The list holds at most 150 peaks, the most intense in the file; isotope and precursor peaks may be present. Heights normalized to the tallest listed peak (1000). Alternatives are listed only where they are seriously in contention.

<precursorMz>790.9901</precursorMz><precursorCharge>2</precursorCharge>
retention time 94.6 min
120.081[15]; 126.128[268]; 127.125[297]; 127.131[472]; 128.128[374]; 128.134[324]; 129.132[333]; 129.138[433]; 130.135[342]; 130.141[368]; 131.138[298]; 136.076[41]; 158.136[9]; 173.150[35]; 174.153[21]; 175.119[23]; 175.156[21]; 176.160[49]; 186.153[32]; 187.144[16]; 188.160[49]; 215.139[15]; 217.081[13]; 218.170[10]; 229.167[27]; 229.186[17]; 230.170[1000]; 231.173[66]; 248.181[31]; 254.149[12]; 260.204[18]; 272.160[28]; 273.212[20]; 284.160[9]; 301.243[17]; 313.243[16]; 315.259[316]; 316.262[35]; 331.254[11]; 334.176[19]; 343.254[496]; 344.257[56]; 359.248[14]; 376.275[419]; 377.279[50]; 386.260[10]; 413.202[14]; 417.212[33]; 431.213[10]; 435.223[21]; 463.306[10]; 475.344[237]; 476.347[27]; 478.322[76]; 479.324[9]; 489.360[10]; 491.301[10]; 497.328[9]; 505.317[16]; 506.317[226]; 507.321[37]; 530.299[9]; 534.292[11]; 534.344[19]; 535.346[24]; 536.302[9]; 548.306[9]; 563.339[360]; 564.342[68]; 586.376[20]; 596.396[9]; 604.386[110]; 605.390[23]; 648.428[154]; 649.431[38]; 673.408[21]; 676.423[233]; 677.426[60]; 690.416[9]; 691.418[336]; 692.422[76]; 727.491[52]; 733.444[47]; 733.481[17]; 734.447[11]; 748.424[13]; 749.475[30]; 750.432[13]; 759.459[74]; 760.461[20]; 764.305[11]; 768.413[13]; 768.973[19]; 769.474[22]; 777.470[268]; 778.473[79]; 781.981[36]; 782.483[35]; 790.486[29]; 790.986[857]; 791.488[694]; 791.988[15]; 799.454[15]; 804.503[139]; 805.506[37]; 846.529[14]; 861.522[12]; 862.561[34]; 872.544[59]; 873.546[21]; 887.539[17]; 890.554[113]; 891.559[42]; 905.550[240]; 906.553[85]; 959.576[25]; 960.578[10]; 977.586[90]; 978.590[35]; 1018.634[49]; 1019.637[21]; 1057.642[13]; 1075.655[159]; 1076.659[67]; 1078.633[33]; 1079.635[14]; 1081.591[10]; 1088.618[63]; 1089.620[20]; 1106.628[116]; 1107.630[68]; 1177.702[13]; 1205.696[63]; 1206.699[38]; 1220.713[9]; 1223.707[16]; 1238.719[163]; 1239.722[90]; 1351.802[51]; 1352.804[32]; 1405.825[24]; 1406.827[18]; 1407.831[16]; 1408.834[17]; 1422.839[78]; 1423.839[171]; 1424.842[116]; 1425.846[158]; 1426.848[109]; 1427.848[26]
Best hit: (+229.16)-LYGITISEVK(+229.16)
Conf.: 0.99
Alternatives: -
Molecular formula: C68[13C]8H127N13[15N]2O20 | Precursor mass error: +4.1 ppm | Share of listed intensity explained: 88% | From protein: Hydroxylysine kinase (Hykk, Q8SY12) | Location: 78-87 | Species: Drosophila melanogaster | Measured neutral mass: 1579.966 Da
What each peak is: 230.17 -> whole tag | 790.99 -> p++ | 791.49 -> p++ iso1 | 343.25 -> b1+ | 127.13 -> reporter ion | 129.14 -> reporter ion | 376.28 -> y1+ | 128.13 -> reporter ion | 130.14 -> reporter ion | 563.34 -> b3+ | 130.14 -> reporter ion | 691.42 -> y4+ | 129.13 -> reporter ion | 128.13 -> reporter ion | 315.26 -> a1+ | 131.14 -> reporter ion | 127.13 -> reporter ion | 126.13 -> reporter ion | 777.47 -> b5+ | 905.55 -> y6+ | 475.34 -> y2+ | 676.42 -> b4+ | 506.32 -> b2+ | 1238.72 -> y9+ | 1075.66 -> y8+ | 648.43 -> a4+ | 804.50 -> y5+ | 1106.63 -> b8+ | 890.55 -> b6+ | 604.39 -> y3+ | 1239.72 -> y9+ iso1 | 977.59 -> b7+ | 906.55 -> y6+ iso1 | 778.47 -> b5+ iso1 | 692.42 -> y4+ iso1 | 478.32 -> a2+ | 759.46 -> b5-H2O+ | 1107.63 -> b8+ iso1 | 564.34 -> b3+ iso1 | 1076.66 -> y8+ iso1 | 231.17 -> whole tag iso1 | 1205.70 -> b9+ | 1088.62 -> b8-H2O+ | 677.43 -> b4+ iso1 | 872.54 -> b6-H2O+ | 344.26 -> b1+ iso1 | 377.28 -> y1+ iso1 | 1018.63 -> y7+ | 891.56 -> b6+ iso1 | 136.08 -> imm Y | 1206.70 -> b9+ iso1 | 649.43 -> a4+ iso1 | 805.51 -> y5+ iso1 | 507.32 -> b2+ iso1 | 781.98 -> p-H2O++ | 978.59 -> b7+ iso1 | 782.48 -> p-H2O++ iso1 | 316.26 -> a1+ iso1 | 862.56 -> a6+ | 1078.63 -> a8+ | 749.48 -> a5+ | 272.16 -> internal GIT | 476.35 -> y2+ iso1 | 959.58 -> b7-H2O+ | 535.35 -> a3+ | 605.39 -> y3+ iso1 | 435.22 -> internal YGIT | 1019.64 -> y7+ iso1 | 873.55 -> b6-H2O+ iso1 | 673.41 -> y4-H2O+ | 760.46 -> b5-H2O+ iso1 | 1089.62 -> b8-H2O+ iso1 | 586.38 -> y3-H2O+ | 334.18 -> internal YGI | 887.54 -> y6-H2O+ | 187.14 -> internal IT-CO | 791.99 -> p++ iso2 | 215.14 -> internal IT | 359.25 -> y1-NH3+ | 1079.64 -> a8+ iso1 | 1177.70 -> a9+ | 217.08 -> internal SE | 1057.64 -> y8-H2O+ | 254.15 -> internal GIT-H2O | 431.21 -> internal TISE | 960.58 -> b7-H2O+ iso1 | 479.32 -> a2+ iso1 | 1220.71 -> y9-H2O+

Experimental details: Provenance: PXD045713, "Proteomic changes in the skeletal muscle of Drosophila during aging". The sample originates from Drosophila melanogaster. Sample conditions: run type: fraction series; strain: w1118; material: thorax (skeletal muscle), male; mixed conditions: age 1 week and 8 weeks; fraction: 9. The peptides come from proteins digested with trypsin. Run on Orbitrap Fusion, fragmented with HCD.